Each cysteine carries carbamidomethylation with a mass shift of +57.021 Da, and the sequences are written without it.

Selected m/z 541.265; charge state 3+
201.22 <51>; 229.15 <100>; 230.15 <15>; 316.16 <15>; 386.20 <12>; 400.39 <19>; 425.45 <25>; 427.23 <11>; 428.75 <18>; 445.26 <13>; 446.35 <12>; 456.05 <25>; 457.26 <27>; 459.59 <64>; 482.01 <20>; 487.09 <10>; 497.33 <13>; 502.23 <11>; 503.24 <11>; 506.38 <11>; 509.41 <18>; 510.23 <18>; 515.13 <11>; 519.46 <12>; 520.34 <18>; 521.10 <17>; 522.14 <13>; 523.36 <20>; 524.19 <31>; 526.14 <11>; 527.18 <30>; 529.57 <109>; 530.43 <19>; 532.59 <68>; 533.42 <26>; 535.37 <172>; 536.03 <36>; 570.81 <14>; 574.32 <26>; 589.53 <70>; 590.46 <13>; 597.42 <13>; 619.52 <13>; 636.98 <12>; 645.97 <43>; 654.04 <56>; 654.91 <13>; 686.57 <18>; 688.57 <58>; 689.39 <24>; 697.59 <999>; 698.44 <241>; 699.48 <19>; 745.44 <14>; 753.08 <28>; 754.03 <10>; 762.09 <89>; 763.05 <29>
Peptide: VESESQLSSERSQR 0.99
Modifications: none; Chemical formula: C63H108N22O28; Intensity explained: 54%; Backbone bonds with an ion: 6 of 13; Observed mass: 1620.773 Da
Assignments:
425.45	y7²⁺
482.01	y8²⁺
589.53	y10²⁺
654.04	y11²⁺
697.59	y12²⁺
762.09	y13²⁺
229.15	b2
201.22	a2
535.37	prec-H2O³⁺

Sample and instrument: Recorded for this sample: run type: standard; material: synthetic tryptic peptide pool. Mass spectrometer Orbitrap Fusion ETD, fragmentation CID. Expect fragment mass errors of up to 0.5 m/z. No biological sample was used; the peptides were synthesised.